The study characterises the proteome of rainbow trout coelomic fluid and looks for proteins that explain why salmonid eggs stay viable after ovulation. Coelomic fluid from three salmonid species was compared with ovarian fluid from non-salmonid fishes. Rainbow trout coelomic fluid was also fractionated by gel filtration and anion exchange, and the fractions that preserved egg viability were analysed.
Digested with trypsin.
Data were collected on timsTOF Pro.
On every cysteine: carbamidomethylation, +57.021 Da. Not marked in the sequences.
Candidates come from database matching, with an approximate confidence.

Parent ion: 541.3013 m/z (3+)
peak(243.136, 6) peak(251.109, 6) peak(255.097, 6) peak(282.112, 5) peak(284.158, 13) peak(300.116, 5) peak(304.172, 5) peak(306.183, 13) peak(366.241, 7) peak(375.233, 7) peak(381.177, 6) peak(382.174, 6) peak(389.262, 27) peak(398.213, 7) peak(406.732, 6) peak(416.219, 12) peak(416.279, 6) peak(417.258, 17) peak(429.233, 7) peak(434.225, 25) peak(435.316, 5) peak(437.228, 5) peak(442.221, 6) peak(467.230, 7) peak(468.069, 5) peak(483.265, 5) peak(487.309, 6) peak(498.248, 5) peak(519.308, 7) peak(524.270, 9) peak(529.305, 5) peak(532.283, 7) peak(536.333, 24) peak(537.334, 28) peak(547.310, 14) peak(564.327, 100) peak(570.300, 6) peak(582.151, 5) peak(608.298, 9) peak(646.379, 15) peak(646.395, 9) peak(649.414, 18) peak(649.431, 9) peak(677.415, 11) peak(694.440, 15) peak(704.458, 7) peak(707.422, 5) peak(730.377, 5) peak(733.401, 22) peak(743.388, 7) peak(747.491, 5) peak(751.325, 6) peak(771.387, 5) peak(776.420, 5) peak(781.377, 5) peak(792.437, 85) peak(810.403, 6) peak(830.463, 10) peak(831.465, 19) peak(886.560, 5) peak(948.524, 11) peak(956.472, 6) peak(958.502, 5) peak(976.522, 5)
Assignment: RFIFIDPSVLESAK
Conf.: firm
Modified residues: none | Formula: C76H120N18O21 | Theoretical neutral mass: 1620.8875 Da | Intensity explained: 60% | Backbone bonds with an ion: 9 of 13 | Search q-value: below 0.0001 | Observed mass: 1620.882 Da
Peak identities:
ion	m/z
int LE	243.14
int PSV	284.16
int DPS	300.12
b(2)	304.17
a(3)	389.26
y(8)-H2O 2+	406.73
y(4)-H2O	416.22
b(3)	417.26
int SVLE	429.23
y(4)	434.23
y(5)-H2O	529.31
a(4)	536.33
y(5)	547.31
b(4)	564.33
y(6)	646.38
a(5)	649.41
b(5)	677.42
y(7)	733.40
b(6)	792.44
y(8)	830.46
a(8)	948.52
b(8)-H2O	958.50
b(8)	976.52